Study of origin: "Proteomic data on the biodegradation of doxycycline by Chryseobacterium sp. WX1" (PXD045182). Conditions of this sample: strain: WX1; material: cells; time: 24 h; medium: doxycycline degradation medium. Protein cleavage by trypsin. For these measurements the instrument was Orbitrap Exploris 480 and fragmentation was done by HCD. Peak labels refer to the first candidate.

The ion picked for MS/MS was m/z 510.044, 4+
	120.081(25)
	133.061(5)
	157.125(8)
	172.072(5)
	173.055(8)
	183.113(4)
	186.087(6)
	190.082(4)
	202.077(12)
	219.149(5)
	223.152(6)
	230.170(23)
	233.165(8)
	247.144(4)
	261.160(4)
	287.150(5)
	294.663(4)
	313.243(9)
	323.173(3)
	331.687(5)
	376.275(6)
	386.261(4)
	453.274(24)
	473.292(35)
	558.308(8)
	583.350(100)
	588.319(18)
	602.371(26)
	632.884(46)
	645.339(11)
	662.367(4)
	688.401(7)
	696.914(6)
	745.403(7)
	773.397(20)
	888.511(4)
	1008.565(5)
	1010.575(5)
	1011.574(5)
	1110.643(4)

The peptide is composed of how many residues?
13 residues in total.

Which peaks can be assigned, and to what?
376.28 -> y1; 602.37 -> y3; 453.27 -> y5^2+; 583.35 -> y7^2+; 632.88 -> y8^2+; 696.91 -> y9^2+; 473.29 -> b2; 588.32 -> b3; 294.66 -> b3^2+; 645.34 -> b4; 323.17 -> b4^2+; 773.40 -> b5; 888.51 -> y5-17; 688.40 -> y9-17^2+; 745.40 -> a5; 173.06 -> internal DG; 186.09 -> internal GQ; 219.15 -> internal VF-28; 233.17 -> internal FL-28; 247.14 -> internal VF; 261.16 -> internal FL; 120.08 -> Imm-F; 230.17 -> cleaved tag

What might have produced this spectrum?
DK[TMT6plex]DGQVFLFRPEK[TMT6plex] (near certain)

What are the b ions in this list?
b2, b3, b4 and b5.

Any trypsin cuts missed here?
Yes, 1; the enzyme did not cut after K2.